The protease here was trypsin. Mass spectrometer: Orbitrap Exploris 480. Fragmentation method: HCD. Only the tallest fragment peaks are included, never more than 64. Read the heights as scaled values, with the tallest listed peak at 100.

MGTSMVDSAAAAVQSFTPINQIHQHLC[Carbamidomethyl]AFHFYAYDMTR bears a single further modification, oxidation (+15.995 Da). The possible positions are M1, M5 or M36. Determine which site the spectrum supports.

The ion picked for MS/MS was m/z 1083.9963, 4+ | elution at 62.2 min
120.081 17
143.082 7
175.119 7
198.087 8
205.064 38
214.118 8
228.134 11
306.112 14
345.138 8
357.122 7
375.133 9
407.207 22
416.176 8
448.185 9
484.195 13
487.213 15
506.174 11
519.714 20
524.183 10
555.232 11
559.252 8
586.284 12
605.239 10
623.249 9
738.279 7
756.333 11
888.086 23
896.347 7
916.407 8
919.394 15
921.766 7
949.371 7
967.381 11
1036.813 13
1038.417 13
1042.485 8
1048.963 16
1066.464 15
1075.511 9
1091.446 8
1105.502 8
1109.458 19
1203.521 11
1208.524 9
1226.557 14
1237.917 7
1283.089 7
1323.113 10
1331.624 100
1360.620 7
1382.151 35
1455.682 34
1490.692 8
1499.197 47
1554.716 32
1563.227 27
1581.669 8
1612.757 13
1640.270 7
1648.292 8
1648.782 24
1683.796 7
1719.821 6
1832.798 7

The site of modification is M1; the peptide is M[Oxidation]GTSMVDSAAAAVQSFTPINQIHQHLC[Carbamidomethyl]AFHFYAYDMTR. M1, not M5, is consistent with b2 at 205.064 and b3 at 306.112. It is M1, and not M36, that fits b2 at 205.064, y21++ at 1331.624 and y24++ at 1499.197.

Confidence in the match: almost certain
Fragment assignments:
mz,ion
120.081,F immonium
143.082,internal AA
175.119,y1
205.064,b2
214.118,internal AAA
228.134,internal VQ
306.112,b3
345.138,internal DSAA
375.133,b4-H2O
407.207,y3
506.174,b5-H2O
524.183,b5
559.252,b6-CH4SO
605.239,b6-H2O
623.249,b6
738.279,b7
756.333,y6
888.086,y21+++
896.347,b9
916.407,y14++
919.394,y7
921.766,y22+++
949.371,b10-H2O
967.381,b10
1038.417,b11
1042.485,y25+++
1048.963,y16++
1066.464,y8
1075.511,y26+++
1091.446,b12-H2O
1105.502,y17++
1109.458,b12
1203.521,y9
1208.524,b13
1226.557,y19++
1283.089,y20++
1323.113,y21-NH3++
1331.624,y21++
1382.151,y22++
1455.682,y23++
1490.692,y24-NH3++
1499.197,y24++
1554.716,y25-NH3++
1563.227,y25++
1581.669,y12
1612.757,y26++
1648.292,y27++
1648.782,y27++ isotope
1683.796,y28++